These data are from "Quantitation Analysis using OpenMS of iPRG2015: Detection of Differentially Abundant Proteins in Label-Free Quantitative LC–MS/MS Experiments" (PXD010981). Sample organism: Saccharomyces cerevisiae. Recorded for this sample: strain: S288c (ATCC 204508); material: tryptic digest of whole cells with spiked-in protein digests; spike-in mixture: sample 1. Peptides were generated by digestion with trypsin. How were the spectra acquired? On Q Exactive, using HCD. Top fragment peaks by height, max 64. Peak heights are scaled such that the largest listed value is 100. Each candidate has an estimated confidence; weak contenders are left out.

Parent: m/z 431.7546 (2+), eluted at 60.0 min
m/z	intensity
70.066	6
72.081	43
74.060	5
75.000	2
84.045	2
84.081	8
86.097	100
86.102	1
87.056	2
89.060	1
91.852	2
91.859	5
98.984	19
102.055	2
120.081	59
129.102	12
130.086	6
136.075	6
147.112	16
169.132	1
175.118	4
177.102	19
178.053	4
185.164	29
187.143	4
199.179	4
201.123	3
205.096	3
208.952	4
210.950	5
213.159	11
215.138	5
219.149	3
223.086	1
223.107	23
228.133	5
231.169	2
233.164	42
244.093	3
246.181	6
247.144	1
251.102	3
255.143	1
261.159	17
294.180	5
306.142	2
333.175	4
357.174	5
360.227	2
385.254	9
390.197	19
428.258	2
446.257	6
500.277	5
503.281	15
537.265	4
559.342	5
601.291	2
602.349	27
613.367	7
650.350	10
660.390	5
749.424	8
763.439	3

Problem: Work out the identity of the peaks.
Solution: 147.11 [y1], 333.18 [y3], 390.20 [y4], 503.28 [y5], 602.35 [y6], 749.42 [y7], 261.16 [b2], 360.23 [b3], 129.10 [y1-H2O], 130.09 [y1-NH3], 233.16 [a2], 185.16 [internal VI-CO], 213.16 [internal VI], 219.15 [internal FV-CO], 228.13 [internal IGG], 244.09 [internal GGE], 247.14 [internal FV], 357.17 [internal IGGE], 72.08 [Imm-V], 84.05 [Imm-E-H2O], 84.08 [Imm-K-NH3], 86.10 [Imm-L/I], 102.06 [Imm-E], 120.08 [Imm-F]

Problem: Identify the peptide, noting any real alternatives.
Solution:
  LFVIGGEK	almost certain, 99%

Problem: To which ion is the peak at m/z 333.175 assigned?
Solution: The annotation at m/z 333.175 is y3, which stands for the last 3 residues (GEK), charge 1+.

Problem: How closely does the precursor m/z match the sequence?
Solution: The theoretical value, m/z 431.7553, yields a relative error of -1.6 ppm.

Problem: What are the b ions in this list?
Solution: b2 and b3.